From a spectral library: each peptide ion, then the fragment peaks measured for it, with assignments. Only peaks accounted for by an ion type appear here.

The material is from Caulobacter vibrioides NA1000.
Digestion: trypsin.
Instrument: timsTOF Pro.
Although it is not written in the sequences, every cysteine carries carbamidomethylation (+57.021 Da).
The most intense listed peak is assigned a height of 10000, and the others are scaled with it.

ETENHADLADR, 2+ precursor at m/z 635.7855
474.265	205 y_4
583.245	136 a_5
589.294	255 y_5
611.238	137 b_5
660.330	591 y_6
797.303	101 b_7
797.387	424 y_7
911.435	386 y_8
1040.476	366 y_9
1141.528	344 y_10
1270.564	10000 precursor
Reliability: confident

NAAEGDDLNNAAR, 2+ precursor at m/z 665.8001
257.121	1945 b_3
386.167	1920 b_4
545.278	4502 y_5
558.212	529 b_6
656.797	931 precursor-H2O²⁺
657.279	1448 precursor-NH3²⁺
773.389	1913 y_7
786.331	1084 b_8
870.400	536 y_8-H2O
888.412	1333 y_8
945.434	7686 y_9
1074.480	6123 y_10
1145.520	10000 y_11
1216.553	1135 y_12
1330.594	6475 precursor
Reliability: confident